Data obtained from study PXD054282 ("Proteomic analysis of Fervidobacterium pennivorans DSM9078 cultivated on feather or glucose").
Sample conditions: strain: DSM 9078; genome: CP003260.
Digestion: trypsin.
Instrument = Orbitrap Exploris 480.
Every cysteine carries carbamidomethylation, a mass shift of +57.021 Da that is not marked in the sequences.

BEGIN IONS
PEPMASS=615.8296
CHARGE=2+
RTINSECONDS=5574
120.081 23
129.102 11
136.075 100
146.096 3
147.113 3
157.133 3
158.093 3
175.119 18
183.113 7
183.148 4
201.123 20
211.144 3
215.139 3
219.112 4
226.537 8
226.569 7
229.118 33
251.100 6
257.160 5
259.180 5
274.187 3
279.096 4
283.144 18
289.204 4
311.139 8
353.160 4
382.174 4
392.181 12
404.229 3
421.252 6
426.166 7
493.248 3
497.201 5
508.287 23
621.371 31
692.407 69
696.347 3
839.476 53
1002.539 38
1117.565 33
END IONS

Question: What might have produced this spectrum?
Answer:
1. IDYFALSFVR | very high, 99%

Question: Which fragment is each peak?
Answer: [(120.081, "immonium F"), (136.075, "immonium Y"), (158.093, "y1-NH3"), (175.119, "y1"), (201.123, "a2"), (219.112, "internal FA"), (229.118, "b2"), (251.100, "internal DY-CO"), (257.160, "y2-NH3"), (274.187, "y2"), (279.096, "internal DY"), (283.144, "internal YF-CO"), (311.139, "internal YF"), (382.174, "internal YFA"), (392.181, "b3"), (404.229, "y3-NH3"), (421.252, "y3"), (426.166, "internal DYF"), (497.201, "internal DYFA"), (508.287, "y4"), (621.371, "y5"), (692.407, "y6"), (839.476, "y7"), (1002.539, "y8"), (1117.565, "y9")]

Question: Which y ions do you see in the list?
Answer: y1, y2, y3, y4, y5, y6, y7, y8 and y9.